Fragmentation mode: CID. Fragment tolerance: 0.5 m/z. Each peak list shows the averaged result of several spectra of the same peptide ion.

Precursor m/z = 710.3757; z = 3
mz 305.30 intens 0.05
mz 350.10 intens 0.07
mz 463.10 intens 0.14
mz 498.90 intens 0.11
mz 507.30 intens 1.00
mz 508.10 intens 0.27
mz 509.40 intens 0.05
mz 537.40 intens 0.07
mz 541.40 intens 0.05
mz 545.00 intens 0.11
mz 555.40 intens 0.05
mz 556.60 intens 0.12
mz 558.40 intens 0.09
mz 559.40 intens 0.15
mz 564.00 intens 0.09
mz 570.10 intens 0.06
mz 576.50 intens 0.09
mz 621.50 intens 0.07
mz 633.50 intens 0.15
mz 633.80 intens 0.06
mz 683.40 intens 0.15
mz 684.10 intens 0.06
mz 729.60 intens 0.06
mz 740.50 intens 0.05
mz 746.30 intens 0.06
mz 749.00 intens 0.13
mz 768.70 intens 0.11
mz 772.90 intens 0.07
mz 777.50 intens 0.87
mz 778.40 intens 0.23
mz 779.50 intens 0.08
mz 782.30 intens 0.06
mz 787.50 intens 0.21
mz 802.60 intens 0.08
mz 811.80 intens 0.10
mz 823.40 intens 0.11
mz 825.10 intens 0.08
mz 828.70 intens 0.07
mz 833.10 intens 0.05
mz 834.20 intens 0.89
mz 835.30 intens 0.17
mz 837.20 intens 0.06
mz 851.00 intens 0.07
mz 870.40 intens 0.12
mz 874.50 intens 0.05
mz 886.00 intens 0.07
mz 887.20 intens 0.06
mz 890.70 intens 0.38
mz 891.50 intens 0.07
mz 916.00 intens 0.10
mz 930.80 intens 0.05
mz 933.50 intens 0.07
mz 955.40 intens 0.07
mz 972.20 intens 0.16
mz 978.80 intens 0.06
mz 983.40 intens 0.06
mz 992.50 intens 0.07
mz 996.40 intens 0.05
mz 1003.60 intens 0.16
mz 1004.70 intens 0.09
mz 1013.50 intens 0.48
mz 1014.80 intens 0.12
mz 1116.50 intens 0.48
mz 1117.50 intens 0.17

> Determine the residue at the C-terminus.
Lysine, i.e. K.

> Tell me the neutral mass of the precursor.
Mass (neutral) 2128.105 Da, computed as (m/z − 1.00728) × 3.

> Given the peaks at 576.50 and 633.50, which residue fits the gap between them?
Measured gap 57.00 versus residue mass 57.02: a match to glycine (G).

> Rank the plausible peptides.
{"DAYIIGLKELPENDNSPLK": "99%"}

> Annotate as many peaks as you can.
b3+	350.10
b4+	463.10
y9++	507.30
y5-NH3+	541.40
y15+++	556.60
y5+	558.40
y10++	564.00
b5+	576.50
b6+	633.50
y12-H2O++	683.40
b7+	746.30
y13++	749.00
y14++	777.50
y7+	787.50
y15-H2O++	825.10
y15++	834.20
b8+	874.50
y16++	890.70
y17++	972.20
b9+	1003.60
b9+ 13C	1004.70
y9+	1013.50
b10+	1116.50
b10+ 13C	1117.50